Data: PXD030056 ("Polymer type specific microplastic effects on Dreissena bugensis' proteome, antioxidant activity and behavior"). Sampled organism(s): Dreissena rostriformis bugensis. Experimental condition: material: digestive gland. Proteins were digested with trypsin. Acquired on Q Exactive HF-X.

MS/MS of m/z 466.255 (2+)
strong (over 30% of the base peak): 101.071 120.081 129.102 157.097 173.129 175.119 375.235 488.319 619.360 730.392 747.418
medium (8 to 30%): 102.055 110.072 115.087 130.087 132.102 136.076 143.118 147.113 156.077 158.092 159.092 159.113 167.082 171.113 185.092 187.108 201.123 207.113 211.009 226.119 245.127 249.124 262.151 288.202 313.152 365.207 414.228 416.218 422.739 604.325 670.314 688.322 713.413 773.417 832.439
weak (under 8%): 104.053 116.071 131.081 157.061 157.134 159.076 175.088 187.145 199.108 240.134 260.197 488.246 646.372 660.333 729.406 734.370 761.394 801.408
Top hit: SPQMILSR (leaning) / SPQMIISR (doubtful)
These differ only by I and L, which have the same mass.
Observed mass: 930.495 Da
Fragment assignments for the first candidate: 101.071 is Q immonium, 104.053 is M immonium, 157.097 is a2, 158.092 is y1-NH3, 167.082 is b2-H2O, 173.129 is int LS-CO, 175.119 is y1, 185.092 is b2, 201.123 is int LS, 226.119 is int PQ, 245.127 is y2-NH3, 262.151 is y2, 313.152 is b3, 365.207 is y6-H2O²⁺, 375.235 is y3, 414.228 is y7-NH3²⁺, 422.739 is y7²⁺, 488.319 is y4, 619.360 is y5, 729.406 is y6-H2O, 730.392 is y6-NH3, 747.418 is y6